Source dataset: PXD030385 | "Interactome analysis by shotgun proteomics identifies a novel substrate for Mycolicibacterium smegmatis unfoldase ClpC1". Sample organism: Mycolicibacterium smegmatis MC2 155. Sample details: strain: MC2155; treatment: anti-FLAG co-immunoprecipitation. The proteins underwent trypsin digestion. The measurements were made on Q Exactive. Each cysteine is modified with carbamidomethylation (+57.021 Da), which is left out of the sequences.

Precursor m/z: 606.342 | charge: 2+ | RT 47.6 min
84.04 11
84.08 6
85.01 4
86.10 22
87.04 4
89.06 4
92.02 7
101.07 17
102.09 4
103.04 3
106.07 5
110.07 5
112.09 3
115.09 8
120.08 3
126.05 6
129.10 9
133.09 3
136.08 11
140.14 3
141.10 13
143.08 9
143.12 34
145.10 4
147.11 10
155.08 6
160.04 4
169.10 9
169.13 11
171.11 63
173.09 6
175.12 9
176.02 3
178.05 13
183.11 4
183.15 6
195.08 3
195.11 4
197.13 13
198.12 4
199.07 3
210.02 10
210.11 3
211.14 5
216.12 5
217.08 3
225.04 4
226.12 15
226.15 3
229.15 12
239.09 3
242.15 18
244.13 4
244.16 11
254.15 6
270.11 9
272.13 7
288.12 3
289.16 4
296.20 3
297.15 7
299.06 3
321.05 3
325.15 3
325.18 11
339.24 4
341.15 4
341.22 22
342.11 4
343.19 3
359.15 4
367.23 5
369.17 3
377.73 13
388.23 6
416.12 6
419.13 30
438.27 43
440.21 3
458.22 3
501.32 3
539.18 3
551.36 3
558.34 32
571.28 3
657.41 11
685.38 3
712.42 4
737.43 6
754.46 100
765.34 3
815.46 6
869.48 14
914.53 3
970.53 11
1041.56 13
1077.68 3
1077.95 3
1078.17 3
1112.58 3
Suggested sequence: VAATDPVGLVNR [near certain, 99%]
PTMs: none; Chemical formula: C52H90N16O17; Observed mass: 1210.669 Da; Order not shown by the fragments: V1-A2
Peak annotations:
86.10	L/I immonium
112.09	R-NH3 immonium
115.09	internal AA-CO
143.08	internal AA
143.12	a2
145.10	internal AT-CO
155.08	internal AT-H2O
169.13	internal PV-CO
171.11	b2
173.09	internal AT
175.12	y1
197.13	internal PV
199.07	internal TD-H2O
217.08	internal TD
226.12	internal AAT-H2O
242.15	b3
244.13	internal AAT
254.15	internal PVG
270.11	internal ATD-H2O
272.13	y2-NH3
288.12	internal ATD
289.16	y2
325.18	b4-H2O
343.19	b4
359.15	internal AATD
367.23	internal PVGL
369.17	internal DPVG
377.73	y7++
388.23	y3
440.21	b5-H2O
458.22	b5
501.32	y4
558.34	y5
657.41	y6
737.43	y7-NH3
754.46	y7
869.48	y8
970.53	y9
1041.56	y10
Likely also present: APQVYTIPPPK (2+), giving y1 147.11, b2 169.10, y2 244.16, b3 297.15, y3 341.22, y4 438.27, y5 551.36, y7 815.46, y8 914.53